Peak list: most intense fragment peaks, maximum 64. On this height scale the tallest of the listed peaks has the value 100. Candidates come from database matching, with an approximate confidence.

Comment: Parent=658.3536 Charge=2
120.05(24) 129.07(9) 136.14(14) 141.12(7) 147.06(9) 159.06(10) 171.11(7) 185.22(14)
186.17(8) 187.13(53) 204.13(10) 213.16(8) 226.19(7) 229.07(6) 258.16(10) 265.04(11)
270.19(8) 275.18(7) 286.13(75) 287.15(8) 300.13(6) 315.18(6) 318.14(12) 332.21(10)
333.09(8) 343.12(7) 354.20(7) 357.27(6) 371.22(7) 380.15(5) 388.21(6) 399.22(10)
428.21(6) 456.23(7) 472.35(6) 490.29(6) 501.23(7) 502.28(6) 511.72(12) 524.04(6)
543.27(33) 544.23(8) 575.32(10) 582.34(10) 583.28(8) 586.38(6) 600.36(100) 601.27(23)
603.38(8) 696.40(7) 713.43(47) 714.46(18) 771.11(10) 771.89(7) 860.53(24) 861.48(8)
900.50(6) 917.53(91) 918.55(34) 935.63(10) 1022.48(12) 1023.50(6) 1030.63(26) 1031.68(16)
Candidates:
1. GEVLGFLGPNGAGK, very strong, 99%
PTMs: none
Elemental formula: C59H94N16O18
Theoretical neutral mass: 1314.6932 Da
Precursor mass error: -0.4 ppm
Matched intensity: 74%
Bond coverage: 11 of 13
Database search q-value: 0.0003
Protein match: ABC transporter related (Ccel_0295, B8I5A2)
Position in protein: 27-40
Taxon: Ruminiclostridium cellulolyticum
Order not fixed by the main ion series: G1-E2, P9-N10
Annotated peaks:
y1	147.06
y2	204.13
y3	275.18
y4	332.21
y6	543.27
y7	600.36
y8	713.43
y8++	357.27
y9	860.53
y10	917.53
y11	1030.63
b2	187.13
b3	286.13
b4	399.22
b5	456.23
b6	603.38
y1-H2O	129.07
y4-NH3	315.18
y7-H2O	582.34
y8-NH3	696.40
y10-NH3	900.50
a2	159.06
a4	371.22
a6	575.32
a3 or y3-NH3	258.16
imm. F	120.05
y6 iso1	544.23
y7 iso1	601.27
y8 iso1	714.46
y9 iso1	861.48
y10 iso1	918.55
y11 iso1	1031.68

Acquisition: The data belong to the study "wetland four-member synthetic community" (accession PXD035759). Sample conditions: organism: Ruminiclostridium cellulolyticum + Desulfovibrio vulgaris + Methanospirillum hungatei + Methanosaeta concilii; strain: H10 + Hildenborough + JF-1 + GP6; material: cells (quad-culture cell pellet); medium: modified VM medium with 10 g/L cellulose. Proteolysis was carried out with trypsin. Fragmentation by HCD; spectra measured on LTQ Orbitrap Elite. Fragment tolerance: 0.5 m/z.